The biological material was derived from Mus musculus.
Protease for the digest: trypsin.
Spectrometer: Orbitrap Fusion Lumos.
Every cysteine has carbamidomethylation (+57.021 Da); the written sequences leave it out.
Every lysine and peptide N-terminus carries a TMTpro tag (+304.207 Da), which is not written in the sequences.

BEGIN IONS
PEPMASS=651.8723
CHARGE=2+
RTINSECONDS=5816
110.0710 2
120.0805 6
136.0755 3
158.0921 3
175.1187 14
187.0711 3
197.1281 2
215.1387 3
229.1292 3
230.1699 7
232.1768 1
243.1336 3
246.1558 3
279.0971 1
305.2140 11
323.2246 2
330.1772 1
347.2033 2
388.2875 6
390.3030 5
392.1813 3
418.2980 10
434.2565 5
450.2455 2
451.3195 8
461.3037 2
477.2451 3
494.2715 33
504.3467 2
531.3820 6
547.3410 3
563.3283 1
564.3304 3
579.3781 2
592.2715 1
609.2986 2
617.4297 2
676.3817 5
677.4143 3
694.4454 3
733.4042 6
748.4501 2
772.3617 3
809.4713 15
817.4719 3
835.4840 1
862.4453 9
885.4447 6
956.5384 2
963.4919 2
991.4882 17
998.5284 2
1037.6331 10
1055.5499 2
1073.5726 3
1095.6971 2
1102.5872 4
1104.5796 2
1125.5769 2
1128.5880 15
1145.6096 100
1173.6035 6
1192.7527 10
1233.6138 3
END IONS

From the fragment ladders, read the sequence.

The precursor, m/z 651.8723 with charge state 2+, has neutral mass 1301.730 Da.

y series, read from the C-terminus, starting from water plus a proton (19.018):
y1 175.1187: +156.1009 = R
y2 246.1558: +71.0371 = A
y3 347.2033: +101.0475 = T
y4 494.2715: +147.0682 = F
y5 609.2986: +115.0271 = D
y6 772.3617: +163.0631 = Y
y7 885.4447: +113.0830 = L/I
MH+ minus the last y ion: 417.29 = L/I with the terminal +304.21

b ladder (N-terminus first), start = proton (1.007):
b1 418.2980: +417.2907 = L/I with the terminal +304.21
b2 531.3820: +113.0840 = L/I
b3 694.4454: +163.0634 = Y
b4 809.4713: +115.0259 = D
b5 956.5384: +147.0671 = F
Remainder from the last b ion to MH+ minus water: 328.19 = residues left unassigned

The peptide that matches is ILYDFTAR, with a calculated mass of 1301.730 Da. The steps do not tell L from I, so the letters chosen there are not shown by the ladders.

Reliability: high, 99%
Fragment assignments:
120.0805 → immonium F
136.0755 → immonium Y
158.0921 → y1-NH3
175.1187 → y1
229.1292 → y2-NH3
246.1558 → y2
305.2140 → cleaved tag
330.1772 → y3-NH3
347.2033 → y3
390.3030 → a1
392.1813 → int. LYD
418.2980 → b1
477.2451 → y4-NH3
494.2715 → y4
531.3820 → b2
592.2715 → y5-NH3
609.2986 → y5
694.4454 → b3
772.3617 → y6
809.4713 → b4
885.4447 → y7
956.5384 → b5
Probable co-eluting peptide: SATLASIDAELQK (3+), giving y1 451.3195, b3 564.3304, y2 579.3781, b4 677.4143, b5 748.4501, b6 835.4840